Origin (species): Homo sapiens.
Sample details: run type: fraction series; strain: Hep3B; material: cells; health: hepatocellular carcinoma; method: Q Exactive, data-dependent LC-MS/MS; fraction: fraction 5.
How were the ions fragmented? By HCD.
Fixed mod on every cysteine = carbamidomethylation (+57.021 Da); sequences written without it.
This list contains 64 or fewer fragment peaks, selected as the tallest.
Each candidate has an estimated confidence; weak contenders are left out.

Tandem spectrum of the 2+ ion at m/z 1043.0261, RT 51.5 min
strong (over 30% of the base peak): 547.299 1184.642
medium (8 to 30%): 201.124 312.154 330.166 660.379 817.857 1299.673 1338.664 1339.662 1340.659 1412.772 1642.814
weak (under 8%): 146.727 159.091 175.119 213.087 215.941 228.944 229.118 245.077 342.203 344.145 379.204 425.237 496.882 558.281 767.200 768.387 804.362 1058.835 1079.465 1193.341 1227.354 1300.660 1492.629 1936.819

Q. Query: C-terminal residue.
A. Arginine, i.e. R.

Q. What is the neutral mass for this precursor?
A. 2084.038 Da, from (m/z − 1.00728) × 2.

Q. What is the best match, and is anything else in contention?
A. ETVLDDLDPENALLPAGFR
Confidence: firm, 99%

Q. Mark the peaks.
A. 175.119: y1 +R, 379.204: y3 +GF, 547.299: y5 +PA, 660.379: y6 +L, 1184.642: y11, 1299.673: y12 +D, 1412.772: y13 +L, 1642.814: y15 +DD, 330.166: b3 +ETV, 558.281: b5 +LD, 213.087: b2-18, 312.154: b3-18, 425.237: b4-18, 768.387: b7-18, 201.124: internal TV, 229.118: internal LD, 344.145: internal LDD

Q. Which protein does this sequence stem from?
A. Tropomodulin-3 (TMOD3, Q9NYL9), residues 33 to 51.